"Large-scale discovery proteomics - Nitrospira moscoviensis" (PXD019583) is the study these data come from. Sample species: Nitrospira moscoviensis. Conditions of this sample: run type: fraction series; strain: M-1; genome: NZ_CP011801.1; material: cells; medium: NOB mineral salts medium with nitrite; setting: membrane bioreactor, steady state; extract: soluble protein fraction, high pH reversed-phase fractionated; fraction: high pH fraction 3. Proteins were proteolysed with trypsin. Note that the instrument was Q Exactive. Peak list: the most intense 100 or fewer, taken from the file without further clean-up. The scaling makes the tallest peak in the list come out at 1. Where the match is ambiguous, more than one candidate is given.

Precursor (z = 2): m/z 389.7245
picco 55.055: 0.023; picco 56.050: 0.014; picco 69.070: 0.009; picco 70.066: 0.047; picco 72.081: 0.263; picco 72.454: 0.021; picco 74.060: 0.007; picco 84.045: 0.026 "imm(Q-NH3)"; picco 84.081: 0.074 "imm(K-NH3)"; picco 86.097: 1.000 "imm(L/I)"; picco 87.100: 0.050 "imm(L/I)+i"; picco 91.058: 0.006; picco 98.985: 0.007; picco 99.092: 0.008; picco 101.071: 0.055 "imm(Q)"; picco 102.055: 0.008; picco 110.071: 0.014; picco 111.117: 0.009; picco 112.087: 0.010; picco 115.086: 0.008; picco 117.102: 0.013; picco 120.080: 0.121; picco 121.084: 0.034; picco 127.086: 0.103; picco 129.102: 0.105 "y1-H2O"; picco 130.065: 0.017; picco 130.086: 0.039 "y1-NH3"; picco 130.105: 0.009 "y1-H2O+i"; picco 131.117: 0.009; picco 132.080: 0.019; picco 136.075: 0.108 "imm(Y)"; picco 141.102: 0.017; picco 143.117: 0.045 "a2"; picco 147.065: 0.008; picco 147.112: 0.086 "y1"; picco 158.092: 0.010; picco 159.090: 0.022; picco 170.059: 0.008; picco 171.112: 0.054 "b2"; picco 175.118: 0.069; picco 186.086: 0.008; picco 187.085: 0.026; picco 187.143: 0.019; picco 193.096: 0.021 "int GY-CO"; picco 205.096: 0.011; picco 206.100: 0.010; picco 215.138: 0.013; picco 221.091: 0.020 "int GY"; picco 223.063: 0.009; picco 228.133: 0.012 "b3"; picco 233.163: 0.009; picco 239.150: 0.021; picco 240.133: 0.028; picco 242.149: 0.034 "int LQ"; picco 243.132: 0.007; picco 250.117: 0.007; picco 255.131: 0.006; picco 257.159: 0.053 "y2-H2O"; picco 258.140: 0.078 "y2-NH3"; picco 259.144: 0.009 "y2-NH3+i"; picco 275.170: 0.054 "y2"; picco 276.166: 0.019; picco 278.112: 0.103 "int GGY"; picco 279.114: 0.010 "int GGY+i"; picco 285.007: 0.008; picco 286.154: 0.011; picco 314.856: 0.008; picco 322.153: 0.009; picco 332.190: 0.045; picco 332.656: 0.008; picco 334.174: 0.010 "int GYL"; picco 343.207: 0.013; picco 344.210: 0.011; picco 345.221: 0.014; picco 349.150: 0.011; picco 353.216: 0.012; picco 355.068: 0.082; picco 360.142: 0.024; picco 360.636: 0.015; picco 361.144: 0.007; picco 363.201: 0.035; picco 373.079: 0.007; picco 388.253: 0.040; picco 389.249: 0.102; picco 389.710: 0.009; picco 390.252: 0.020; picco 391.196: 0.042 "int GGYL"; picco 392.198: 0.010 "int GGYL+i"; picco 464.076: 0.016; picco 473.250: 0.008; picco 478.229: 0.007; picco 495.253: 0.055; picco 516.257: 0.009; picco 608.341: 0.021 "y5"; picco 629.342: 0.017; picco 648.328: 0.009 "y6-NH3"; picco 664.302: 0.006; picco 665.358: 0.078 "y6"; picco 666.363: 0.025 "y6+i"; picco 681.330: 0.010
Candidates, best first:
#1 LGGYLQK | confident
PTMs: none | Formula: C36H59N9O10 | Intensity explained: 57% | Bonds covered: 5 of 6 | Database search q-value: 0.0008 | Neutral mass: 777.434 Da